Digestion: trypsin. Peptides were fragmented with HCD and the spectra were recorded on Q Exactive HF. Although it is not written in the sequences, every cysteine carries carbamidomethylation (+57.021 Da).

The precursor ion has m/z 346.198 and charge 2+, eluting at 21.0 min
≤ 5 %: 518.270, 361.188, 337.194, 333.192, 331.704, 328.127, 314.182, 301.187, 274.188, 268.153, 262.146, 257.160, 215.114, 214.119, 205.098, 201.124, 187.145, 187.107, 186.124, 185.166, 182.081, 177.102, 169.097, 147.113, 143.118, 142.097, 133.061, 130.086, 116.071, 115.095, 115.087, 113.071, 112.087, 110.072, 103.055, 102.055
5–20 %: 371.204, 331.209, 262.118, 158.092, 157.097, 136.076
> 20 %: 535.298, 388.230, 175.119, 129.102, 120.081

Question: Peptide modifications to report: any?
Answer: No.

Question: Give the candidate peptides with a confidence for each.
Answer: GVFGGVR 0.90

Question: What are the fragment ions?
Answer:
* 175.119 = y1 +R
* 274.188 = y2 +V
* 331.209 = y3 +G
* 388.230 = y4 +G
* 535.298 = y5 +F
* 268.153 = y5^2+
* 157.097 = b2 +GV
* 361.188 = b4 +FG
* 158.092 = y1-17
* 257.160 = y2-17
* 314.182 = y3-17
* 371.204 = y4-17
* 518.270 = y5-17
* 129.102 = a2
* 333.192 = a4
* 337.194 = precursor-18^2+
* 177.102 = internal FG-28
* 205.098 = internal FG
* 214.119 = internal GGV
* 262.118 = internal FGG
* 112.087 = imm R-17
* 120.081 = imm F

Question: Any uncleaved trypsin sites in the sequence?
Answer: No, none.

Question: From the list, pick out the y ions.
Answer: y1, y2, y3, y4 and y5.